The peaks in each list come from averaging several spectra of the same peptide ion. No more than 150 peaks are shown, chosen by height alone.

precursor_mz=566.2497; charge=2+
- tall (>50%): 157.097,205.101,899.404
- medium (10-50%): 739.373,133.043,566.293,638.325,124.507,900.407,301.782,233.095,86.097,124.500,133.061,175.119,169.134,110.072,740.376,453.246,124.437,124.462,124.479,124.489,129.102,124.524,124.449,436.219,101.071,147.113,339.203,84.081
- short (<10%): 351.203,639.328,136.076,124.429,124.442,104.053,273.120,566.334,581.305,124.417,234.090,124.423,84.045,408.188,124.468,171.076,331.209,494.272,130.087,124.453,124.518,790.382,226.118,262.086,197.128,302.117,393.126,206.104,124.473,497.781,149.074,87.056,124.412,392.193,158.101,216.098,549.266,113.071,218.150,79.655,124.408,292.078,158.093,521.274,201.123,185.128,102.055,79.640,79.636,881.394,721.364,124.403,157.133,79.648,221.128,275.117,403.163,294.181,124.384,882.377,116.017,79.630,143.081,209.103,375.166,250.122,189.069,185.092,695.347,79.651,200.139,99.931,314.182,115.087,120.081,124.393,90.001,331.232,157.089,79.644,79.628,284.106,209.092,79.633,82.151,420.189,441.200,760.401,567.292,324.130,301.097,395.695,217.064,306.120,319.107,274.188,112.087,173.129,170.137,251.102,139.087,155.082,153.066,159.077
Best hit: TMC(cam)TGSYGVR
Est. probability: 0.99
Could also be: none
Modified residues: carbamidomethylation on C3
Calculated mass: 1130.4849 Da
Intensity explained: 38%
Cleavages seen: 8 of 9
Protein: Mannonate dehydratase (uxuA, P24215)
Position in protein: 269-278
Species: Escherichia coli
Order taken from the database: T1-M2
Explained peaks: 104.053 -> immonium M; 112.087 -> immonium R-NH3; 133.043 -> immonium C(cam); 136.076 -> immonium Y; 158.093 -> y1-NH3; 175.119 -> y1; 205.101 -> a2; 206.104 -> a2 isotope; 233.095 -> b2; 274.188 -> y2; 301.097 -> int C(cam)TG-H2O; 314.182 -> y3-NH3; 319.107 -> int C(cam)TG; 331.209 -> y3; 393.126 -> b3; 441.200 -> y8-H2O^2+; 494.272 -> y4; 581.305 -> y5; 638.325 -> y6; 639.328 -> y6 isotope; 721.364 -> y7-H2O; 739.373 -> y7; 740.376 -> y7 isotope; 881.394 -> y8-H2O; 882.377 -> y8-NH3; 899.404 -> y8; 900.407 -> y8 isotope

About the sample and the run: This one is from Escherichia coli. Fragment ions were generated by HCD.